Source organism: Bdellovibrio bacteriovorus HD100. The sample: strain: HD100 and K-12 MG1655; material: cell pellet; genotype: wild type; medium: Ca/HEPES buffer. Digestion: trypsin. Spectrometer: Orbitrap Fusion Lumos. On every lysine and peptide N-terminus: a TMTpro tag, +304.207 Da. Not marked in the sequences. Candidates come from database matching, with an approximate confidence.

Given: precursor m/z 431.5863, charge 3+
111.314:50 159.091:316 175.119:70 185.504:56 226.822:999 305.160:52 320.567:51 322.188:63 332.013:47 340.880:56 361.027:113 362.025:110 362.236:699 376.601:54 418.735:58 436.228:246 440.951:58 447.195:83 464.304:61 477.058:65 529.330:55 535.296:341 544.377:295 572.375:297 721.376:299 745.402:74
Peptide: GPLWVNFR (0.99)
PTMs: only the fixed ones
Chemical formula: C56[13C]7H94N14[15N]2O13
Calculated mass: 1291.7362 Da
Share of listed intensity explained: 57%
From protein: Molybdopterin oxidoreductase (Bd1609, Q6MML8)
Protein positions: 145-152
Protein's organism: Bdellovibrio bacteriovorus
Order not shown by the fragments: P2-L3
Explained peaks:
175.119 → y1
322.188 → y2
436.228 → y3
535.296 → y4
721.376 → y5
362.236 → b1
572.375 → b3
305.160 → y2-NH3
544.377 → a3
159.091 → imm W